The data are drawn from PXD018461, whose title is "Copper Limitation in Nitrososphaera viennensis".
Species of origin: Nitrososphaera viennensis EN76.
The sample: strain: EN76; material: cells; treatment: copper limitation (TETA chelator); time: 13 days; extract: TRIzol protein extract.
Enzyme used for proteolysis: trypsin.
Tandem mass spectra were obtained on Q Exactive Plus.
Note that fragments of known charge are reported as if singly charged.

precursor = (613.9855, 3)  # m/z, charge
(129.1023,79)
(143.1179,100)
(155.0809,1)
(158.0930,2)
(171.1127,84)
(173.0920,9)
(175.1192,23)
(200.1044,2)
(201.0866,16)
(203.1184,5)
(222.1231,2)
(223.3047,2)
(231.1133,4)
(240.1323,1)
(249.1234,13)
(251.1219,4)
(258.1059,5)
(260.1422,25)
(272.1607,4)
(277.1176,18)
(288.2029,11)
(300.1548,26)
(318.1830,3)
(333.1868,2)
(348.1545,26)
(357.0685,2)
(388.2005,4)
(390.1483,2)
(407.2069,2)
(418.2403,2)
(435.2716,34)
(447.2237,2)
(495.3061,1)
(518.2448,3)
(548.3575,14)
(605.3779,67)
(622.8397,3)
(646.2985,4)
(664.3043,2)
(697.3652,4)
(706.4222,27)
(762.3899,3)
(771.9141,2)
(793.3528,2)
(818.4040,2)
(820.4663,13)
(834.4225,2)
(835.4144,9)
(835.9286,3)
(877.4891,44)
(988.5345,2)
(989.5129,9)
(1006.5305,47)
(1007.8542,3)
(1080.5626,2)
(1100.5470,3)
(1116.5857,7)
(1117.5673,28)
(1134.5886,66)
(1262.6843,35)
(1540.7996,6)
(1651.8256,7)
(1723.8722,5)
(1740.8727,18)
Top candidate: VAEFMKQEGNTGLFLR - confident, 99%
Mods: none
Elemental formula: C82H130N22O24S
Calculated mass: 1838.9349 Da
Mass error: -0.1 ppm
Backbone bonds with an ion: 15 of 15
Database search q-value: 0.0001
From protein: Fe-S cluster assembly protein sufA (sufA, A0A060HQK9)
Species: Nitrososphaera viennensis
Order not fixed by the main ion series: none
Assigned peaks: 175.1192 y1 | 288.2029 y2 | 435.2716 y3 | 548.3575 y4 | 605.3779 y5 | 706.4222 y6 | 820.4663 y7 | 877.4891 y8 | 1006.5305 y9 | 1134.5886 y10 | 1262.6843 y11 | 697.3652 y12++ | 1540.7996 y13 | 835.4144 y14++ | 1740.8727 y15 | 171.1127 b2 | 300.1548 b3 | 447.2237 b4 | 834.4225 b7 | 158.0930 y1-NH3 | 418.2403 y3-NH3 | 989.5129 y9-NH3 | 1116.5857 y10-H2O | 1117.5673 y10-NH3 | 622.8397 y11-H2O++ | 762.3899 y13-NH3++ | 1651.8256 y14-H2O | 143.1179 a2 | 272.1607 a3 | 173.0920 internal AE-CO | 201.0866 internal AE | 249.1234 internal EF-CO | 258.1059 internal QE | 260.1422 internal MK | 277.1176 internal EF | 318.1830 internal GLF | 348.1545 internal AEF | 388.2005 internal MKQ